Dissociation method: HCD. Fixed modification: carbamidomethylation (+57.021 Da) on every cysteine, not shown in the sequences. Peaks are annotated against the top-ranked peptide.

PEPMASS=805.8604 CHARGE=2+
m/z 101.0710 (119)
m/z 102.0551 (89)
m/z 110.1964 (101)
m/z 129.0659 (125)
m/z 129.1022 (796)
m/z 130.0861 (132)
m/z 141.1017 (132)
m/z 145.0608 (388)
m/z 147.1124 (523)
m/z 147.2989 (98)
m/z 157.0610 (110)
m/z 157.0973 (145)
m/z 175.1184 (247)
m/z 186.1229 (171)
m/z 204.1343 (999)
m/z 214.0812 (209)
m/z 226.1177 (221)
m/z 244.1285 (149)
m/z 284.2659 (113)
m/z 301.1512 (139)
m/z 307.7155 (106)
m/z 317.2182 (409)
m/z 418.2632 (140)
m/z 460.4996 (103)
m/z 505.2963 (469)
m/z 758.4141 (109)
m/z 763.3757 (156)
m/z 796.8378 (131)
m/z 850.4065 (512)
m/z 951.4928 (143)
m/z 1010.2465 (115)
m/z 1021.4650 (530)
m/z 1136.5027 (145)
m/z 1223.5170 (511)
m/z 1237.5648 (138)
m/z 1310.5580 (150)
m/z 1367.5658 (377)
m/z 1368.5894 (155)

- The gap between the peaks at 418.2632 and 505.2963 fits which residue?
  The gap is 87.0331, which matches serine (S), residue mass 87.0320.

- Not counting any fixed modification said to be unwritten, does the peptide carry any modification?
  No, none.

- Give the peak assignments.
  147.1124,y1
204.1343,y2
317.2182,y3
418.2632,y4
505.2963,y5
763.3757,y7
850.4065,y8
1021.4650,y10
1136.5027,y11
1223.5170,y12
1310.5580,y13
1367.5658,y14
145.0608,b2
244.1285,b3
301.1512,b4
129.1022,y1-H2O
130.0861,y1-NH3
186.1229,y2-H2O
226.1177,b3-H2O
157.0973,int(GV)
102.0551,Imm-E

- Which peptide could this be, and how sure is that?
  SGVGSSDGNSEESTLGK
Estimated confidence: 99%

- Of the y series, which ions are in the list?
  y1, y2, y3, y4, y5, y7, y8, y10, y11, y12, y13 and y14.

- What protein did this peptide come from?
  Palmitoyl-protein thioesterase ABHD10, mitochondrial (ABHD10, Q9NUJ1), residues 113 to 129.